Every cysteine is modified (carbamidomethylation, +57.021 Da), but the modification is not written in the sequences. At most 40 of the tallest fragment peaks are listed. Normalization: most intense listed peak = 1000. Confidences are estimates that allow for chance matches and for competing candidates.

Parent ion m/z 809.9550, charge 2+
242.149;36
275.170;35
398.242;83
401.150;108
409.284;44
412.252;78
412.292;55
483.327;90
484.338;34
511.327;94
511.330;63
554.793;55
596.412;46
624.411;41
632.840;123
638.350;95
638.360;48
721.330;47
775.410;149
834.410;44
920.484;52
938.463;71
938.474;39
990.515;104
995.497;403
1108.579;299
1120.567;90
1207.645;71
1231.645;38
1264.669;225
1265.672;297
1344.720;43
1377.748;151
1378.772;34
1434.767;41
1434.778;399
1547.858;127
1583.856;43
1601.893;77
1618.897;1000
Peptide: ALGLGVLGYHSYLQK
Chance of being right: 99%
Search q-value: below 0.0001 | Observed mass: 1617.895 Da | Stretches of unproven order: S11-Y12, Q14-K15
Fragment assignments:
242.149  b3
275.170  y2
412.252  b5
483.327  a6
511.327  b6
554.793  y9²⁺
596.412  a7
624.411  b7
632.840  y11²⁺
638.350  y5
775.410  y6
938.474  y7
995.497  y8
1108.579  y9
1207.645  y10
1231.645  b12
1264.669  y11
1265.672  y11+i
1344.720  b13
1377.748  y12
1434.778  y13
1547.858  y14
1618.897  precursor

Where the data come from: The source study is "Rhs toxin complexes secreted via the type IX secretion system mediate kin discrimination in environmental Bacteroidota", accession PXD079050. Organism(s): Chryseobacterium nematophagum. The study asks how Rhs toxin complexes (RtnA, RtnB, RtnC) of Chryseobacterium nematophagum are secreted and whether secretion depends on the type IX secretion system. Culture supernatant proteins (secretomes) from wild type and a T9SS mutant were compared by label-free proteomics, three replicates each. Sample details: material: culture supernatant (secreted proteins); time: overnight culture; extract: TCA precipitation. The digest was prepared with trypsin. The instrument in this experiment was timsTOF HT.